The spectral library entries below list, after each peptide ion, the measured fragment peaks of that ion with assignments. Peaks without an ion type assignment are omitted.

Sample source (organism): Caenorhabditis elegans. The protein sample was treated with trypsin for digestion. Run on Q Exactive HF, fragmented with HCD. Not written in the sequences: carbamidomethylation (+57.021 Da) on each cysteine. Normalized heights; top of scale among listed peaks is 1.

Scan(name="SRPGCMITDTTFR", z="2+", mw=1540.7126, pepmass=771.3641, peaks={112.086: (0.036, "Imm-R-17"), 120.081: (0.152, "Imm-F"), 158.093: (0.035, "y1-17"), 175.119: (0.336, "y1"), 227.114: (0.663, "b2-17"), 244.141: (0.379, "b2"), 305.160: (0.125, "y2-17"), 315.114: (0.052, "internal PGC"), 524.283: (1.000, "y4"), 559.235: (0.036, "internal PGCMI"), 649.797: (0.353, "y11^2"), 740.352: (0.139, "y6"), 762.360: (0.184, "prec-18^2"), 802.355: (0.050, "b7"), 853.437: (0.120, "y7"), 1018.443: (0.705, "b9"), 1119.511: (0.041, "b10"), 1201.525: (0.041, "y10"), 1220.534: (0.109, "b11"), 1298.586: (0.567, "y11")})
Assignment confidence: firm